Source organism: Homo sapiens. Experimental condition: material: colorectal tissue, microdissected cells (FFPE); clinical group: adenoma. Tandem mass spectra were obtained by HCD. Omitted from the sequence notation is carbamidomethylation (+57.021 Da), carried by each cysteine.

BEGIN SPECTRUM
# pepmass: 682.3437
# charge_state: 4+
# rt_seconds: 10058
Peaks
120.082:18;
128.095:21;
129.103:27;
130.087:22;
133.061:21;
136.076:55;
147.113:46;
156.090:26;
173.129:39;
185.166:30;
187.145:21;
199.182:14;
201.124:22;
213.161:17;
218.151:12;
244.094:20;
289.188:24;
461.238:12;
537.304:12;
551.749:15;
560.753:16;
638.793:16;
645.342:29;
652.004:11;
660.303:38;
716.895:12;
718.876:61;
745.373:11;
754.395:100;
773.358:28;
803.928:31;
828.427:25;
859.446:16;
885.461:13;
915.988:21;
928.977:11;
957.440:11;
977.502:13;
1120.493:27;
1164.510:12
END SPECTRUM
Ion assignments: 754.40 [y14++], 718.88 [y13++], 136.08 [Y immonium], 147.11 [y1], 803.93 [y15++], 645.34 [y12++], 773.36 [b7], 129.10 [y1-H2O], 828.43 [y23+++], 289.19 [y3], 201.12 [y2-NH3], 130.09 [y1-NH3], 244.09 [b2], 120.08 [F immonium], 560.75 [b10++], 551.75 [b10-H2O++], 977.50 [y18++], 885.46 [y16++], 461.24 [y5], 218.15 [y2], 537.30 [y10++], 652.00 [y18+++], 928.98 [y17++], 957.44 [b9]
Putative peptide: DQGNRTTPSYVAFTDTERLIGDAAK - 0.99
Molecular formula: C116H184N34O42; Theoretical neutral mass: 2725.3307 Da; Intensity explained: 65%; Cleavages seen: 13 of 24; Measured neutral mass: 2725.346 Da; Order taken from the database: D1-Q2, G3-T7, T14-D15, T16-I20, G21-D22